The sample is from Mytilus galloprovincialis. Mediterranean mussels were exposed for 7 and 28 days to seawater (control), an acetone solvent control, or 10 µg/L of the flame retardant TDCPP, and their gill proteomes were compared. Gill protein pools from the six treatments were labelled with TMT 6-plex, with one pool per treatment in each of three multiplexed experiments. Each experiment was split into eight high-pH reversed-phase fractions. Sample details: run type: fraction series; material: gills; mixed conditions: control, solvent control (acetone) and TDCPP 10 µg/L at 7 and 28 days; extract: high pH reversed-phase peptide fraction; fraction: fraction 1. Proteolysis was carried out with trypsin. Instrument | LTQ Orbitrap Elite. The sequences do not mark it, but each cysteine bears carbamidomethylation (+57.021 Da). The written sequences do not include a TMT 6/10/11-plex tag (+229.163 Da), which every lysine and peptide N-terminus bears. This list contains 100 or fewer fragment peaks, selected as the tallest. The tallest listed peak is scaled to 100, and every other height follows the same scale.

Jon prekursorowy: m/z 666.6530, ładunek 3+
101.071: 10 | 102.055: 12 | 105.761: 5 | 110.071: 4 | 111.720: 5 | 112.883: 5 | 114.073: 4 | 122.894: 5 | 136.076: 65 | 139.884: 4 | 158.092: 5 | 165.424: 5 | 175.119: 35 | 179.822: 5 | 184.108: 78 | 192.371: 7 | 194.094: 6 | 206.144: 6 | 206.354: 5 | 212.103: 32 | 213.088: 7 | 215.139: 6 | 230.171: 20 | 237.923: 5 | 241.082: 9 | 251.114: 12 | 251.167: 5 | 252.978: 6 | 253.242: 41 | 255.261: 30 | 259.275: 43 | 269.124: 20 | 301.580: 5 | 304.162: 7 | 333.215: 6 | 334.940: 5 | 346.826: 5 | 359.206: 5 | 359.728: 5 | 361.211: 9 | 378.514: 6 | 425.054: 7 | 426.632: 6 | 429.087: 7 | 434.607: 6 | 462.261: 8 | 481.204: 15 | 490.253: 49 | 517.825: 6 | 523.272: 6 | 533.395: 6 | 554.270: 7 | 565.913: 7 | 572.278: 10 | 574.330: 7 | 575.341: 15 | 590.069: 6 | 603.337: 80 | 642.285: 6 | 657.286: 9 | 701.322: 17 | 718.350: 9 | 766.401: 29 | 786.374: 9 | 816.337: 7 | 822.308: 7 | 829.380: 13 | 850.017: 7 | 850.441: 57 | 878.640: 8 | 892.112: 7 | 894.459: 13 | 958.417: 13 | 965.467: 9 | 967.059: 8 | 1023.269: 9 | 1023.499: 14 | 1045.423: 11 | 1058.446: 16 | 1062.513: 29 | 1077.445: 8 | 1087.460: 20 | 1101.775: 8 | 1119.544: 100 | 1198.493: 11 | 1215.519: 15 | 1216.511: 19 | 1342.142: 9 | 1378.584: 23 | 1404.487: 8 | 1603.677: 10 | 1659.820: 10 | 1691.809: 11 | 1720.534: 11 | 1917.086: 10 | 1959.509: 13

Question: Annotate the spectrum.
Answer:
175.119	y1 +R
304.162	y2 +E
718.350	y5 +EER
361.211	b1 +M
490.253	b2 +E
603.337	b3 +L
766.401	b4 +Y
894.459	b5 +Q
1023.499	b6 +E
158.092	y1-NH3
572.278	y4-NH3
701.322	y5-NH3
829.380	y6-NH3
958.417	y7-NH3
1087.460	y8-NH3
1215.519	y9-NH3
1378.584	y10-NH3
333.215	a1
462.261	a2
575.341	a3
101.071	immonium Q
102.055	immonium E
136.076	immonium Y
230.171	whole tag

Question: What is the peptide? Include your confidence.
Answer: MELYQEEQEERER (confident)